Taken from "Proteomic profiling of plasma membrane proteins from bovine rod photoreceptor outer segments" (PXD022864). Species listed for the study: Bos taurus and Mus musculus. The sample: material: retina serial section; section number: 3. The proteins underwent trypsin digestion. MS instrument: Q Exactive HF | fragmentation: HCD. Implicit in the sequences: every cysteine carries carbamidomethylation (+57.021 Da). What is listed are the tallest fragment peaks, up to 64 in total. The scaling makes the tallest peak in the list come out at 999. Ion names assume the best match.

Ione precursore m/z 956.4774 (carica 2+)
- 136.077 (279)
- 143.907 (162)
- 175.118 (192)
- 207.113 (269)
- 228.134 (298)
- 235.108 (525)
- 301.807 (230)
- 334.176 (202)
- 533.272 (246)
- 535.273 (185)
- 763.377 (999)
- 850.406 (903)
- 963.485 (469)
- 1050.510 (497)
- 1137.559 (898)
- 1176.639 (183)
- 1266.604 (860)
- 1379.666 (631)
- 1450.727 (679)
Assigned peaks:
- 136.077: immonium Y
- 175.118: y1
- 207.113: a2
- 228.134: int(VQ)
- 235.108: b2
- 334.176: b3
- 533.272: b5
- 535.273: y5
- 763.377: y7
- 850.406: y8
- 963.485: y9
- 1050.510: y10
- 1137.559: y11
- 1266.604: y12
- 1379.666: y13
- 1450.727: y14
Top candidate: AYVQALESSLSPMSTTAR (99%)
Chemical formula: C81H134N22O29S; Source protein: BBSome complex member BBS1 (Bbs1, Q3V3N7); Residues: 466-483; Protein's organism: Mus musculus